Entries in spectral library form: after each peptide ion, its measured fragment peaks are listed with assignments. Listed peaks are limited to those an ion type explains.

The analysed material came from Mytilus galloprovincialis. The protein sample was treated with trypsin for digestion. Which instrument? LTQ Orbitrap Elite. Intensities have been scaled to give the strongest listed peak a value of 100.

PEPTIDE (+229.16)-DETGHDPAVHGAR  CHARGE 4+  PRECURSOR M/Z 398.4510
102.055	10	E immonium
110.071	100	H immonium
112.087	10	R-NH3 immonium
158.093	15	y1-NH3
175.119	50	y1
230.170	38	intact tag
284.124	7	int(DPA)
303.178	33	y3
310.115	7	int(GHD)
345.197	15	b1
440.237	20	y4
442.701	6	b6²⁺
446.245	10	a2
474.239	11	b2
539.304	12	y5
575.290	5	b3
604.310	5	a4
610.340	15	y6
632.309	35	b4
707.393	9	y7
884.394	7	b6
Match confidence: confident, 99%